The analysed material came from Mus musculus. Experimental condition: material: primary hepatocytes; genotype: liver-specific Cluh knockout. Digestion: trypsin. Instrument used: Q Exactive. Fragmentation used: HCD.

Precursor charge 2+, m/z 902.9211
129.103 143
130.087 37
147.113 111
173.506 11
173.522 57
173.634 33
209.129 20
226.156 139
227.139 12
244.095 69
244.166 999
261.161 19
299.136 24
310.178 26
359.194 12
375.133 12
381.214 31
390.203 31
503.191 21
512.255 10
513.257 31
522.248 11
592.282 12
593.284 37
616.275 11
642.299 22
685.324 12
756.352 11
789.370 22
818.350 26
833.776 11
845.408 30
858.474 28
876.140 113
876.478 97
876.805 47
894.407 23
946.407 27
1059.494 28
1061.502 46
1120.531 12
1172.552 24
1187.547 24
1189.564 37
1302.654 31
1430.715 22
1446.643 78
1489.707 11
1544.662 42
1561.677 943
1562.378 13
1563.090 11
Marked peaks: y1-H2O (129.103) | y1-NH3 (130.087) | y1 (147.113) | y2-H2O (226.156) | y2-NH3 (227.139) | b3 (244.095) | y2 (244.166) | y3 (359.194) | b4 (375.133) | b5 (503.191) | y4 (522.248) | b6 (616.275) | b11++ (642.299) | y5 (685.324) | y14++ (845.408) | precursor-NH3++ (894.407) | b9-H2O (946.407) | y8 (1061.502) | b10 (1120.531) | y9-NH3 (1172.552) | y9 (1189.564) | y10 (1302.654) | y11 (1430.715) | b12 (1446.643) | b13-NH3 (1544.662) | b13 (1561.677)
Putative peptide: DAGMQLQGYRYYDPK (0.99)
Mods: none
Elemental formula: C80H117N21O25S
Monoisotopic mass: 1803.8250 Da
Error: +1.5 ppm
Share of listed intensity explained: 79%
Bonds covered: 11 of 14
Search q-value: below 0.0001
Residues the ladder does not order: A2-G3, G8-R10